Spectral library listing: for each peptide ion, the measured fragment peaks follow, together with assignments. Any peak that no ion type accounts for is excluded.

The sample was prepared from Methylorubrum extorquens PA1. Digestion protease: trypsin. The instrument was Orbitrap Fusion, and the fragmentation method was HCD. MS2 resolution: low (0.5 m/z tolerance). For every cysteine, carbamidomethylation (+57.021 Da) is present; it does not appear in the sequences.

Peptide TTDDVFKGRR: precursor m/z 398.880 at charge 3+
'157.12': 289 (y1-18)
'175.07': 682 (y1)
'203.10': 141 (b2)
'255.01': 292 (y6^3)
'258.74': 128 (y4^2)
'332.20': 223 (y5^2)
'381.78': 990 (y6^2)
'439.39': 825 (y7^2)
'496.94': 1000 (y8^2)
'547.44': 397 (y9^2)
ID confidence: confident, 99%

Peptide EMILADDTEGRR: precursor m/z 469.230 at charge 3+
'175.17': 69 (y1)
'233.10': 118 (a2)
'243.03': 79 (b2-18)
'261.04': 59 (b2)
'309.67': 395 (y5^2)
'328.25': 57 (b6-18^2)
'356.08': 54 (b3-18)
'367.16': 323 (y6^2)
'388.24': 39 (y3)
'424.56': 203 (y7^2)
'460.29': 724 (y8^2)
'500.18': 60 (y4-17)
'516.89': 1000 (y9^2)
'573.44': 509 (y10^2)
ID confidence: confident, 99%

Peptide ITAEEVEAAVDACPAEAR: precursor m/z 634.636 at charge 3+
'157.20': 192 (y1-18)
'175.11': 121 (y1)
'187.10': 214 (a2)
'215.12': 223 (b2)
'246.09': 143 (y2)
'272.20': 183 (y5^2)
'352.28': 186 (y6^2)
'446.24': 136 (y4)
'458.05': 232 (b9^2)
'526.26': 166 (b5-18 or y5-17)
'543.32': 1000 (y5)
'643.44': 135 (b6)
'703.47': 369 (y6)
'704.46': 142 (y6 iso1)
'772.36': 233 (b7)
'774.46': 183 (y7)
'843.53': 206 (b8)
'889.49': 250 (y8)
'890.44': 176 (y8 iso1)
'988.50': 166 (y9)
ID confidence: confident, 99%